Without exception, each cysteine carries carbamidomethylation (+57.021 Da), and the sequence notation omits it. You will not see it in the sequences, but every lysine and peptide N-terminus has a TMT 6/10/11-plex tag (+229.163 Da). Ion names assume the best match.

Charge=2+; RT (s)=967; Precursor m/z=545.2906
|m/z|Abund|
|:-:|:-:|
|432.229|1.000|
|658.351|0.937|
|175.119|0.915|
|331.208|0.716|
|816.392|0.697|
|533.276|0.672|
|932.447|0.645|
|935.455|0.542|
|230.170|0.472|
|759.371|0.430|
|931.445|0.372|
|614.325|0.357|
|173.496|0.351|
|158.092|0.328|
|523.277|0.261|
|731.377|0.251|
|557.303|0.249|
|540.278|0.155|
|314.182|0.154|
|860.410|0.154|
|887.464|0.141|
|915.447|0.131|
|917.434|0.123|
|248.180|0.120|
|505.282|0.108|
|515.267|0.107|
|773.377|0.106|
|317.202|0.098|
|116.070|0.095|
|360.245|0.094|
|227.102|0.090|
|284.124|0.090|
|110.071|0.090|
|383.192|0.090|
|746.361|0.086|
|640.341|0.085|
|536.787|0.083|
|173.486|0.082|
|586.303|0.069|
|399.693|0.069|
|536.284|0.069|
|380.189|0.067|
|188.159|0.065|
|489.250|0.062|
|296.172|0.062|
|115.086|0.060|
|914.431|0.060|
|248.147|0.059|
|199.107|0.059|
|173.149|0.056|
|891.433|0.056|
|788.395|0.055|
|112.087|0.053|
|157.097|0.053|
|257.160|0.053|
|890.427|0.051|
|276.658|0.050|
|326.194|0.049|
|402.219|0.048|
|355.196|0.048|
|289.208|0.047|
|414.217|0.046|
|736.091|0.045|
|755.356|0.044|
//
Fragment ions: 432.229 is b2; 658.351 is y6; 175.119 is y1; 331.208 is y3; 816.392 is b6; 533.276 is b3; 230.170 is intact tag; 759.371 is b5; 158.092 is y1-17; 731.377 is a5; 557.303 is y5; 540.278 is y5-17; 314.182 is y3-17; 505.282 is a3; 515.267 is b3-18; 773.377 is y7; 317.202 is b1; 227.102 is internal PE; 284.124 is internal PEG; 383.192 is internal PEGV; 640.341 is y6-18; 536.787 is p-18^2 iso1; 536.284 is p-18^2; 199.107 is internal TP; 788.395 is a6; 112.087 is immonium R-17; 157.097 is internal GV; 257.160 is y2-17; 289.208 is a1; 414.217 is b2-18
Plausible peptides:
- SDTPEGVR, probability 0.99
Modifications: only the fixed ones | Calculated mass: 1088.5665 Da | Intensity explained: 64% | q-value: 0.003 | Peptide ends: one end was not made by the enzyme

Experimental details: Source organism: Sus scrofa domesticus. Experimental condition: strain: Large White; material: myocardial tissue. Peptides were generated by digestion with trypsin. Measured on Orbitrap Fusion (HCD).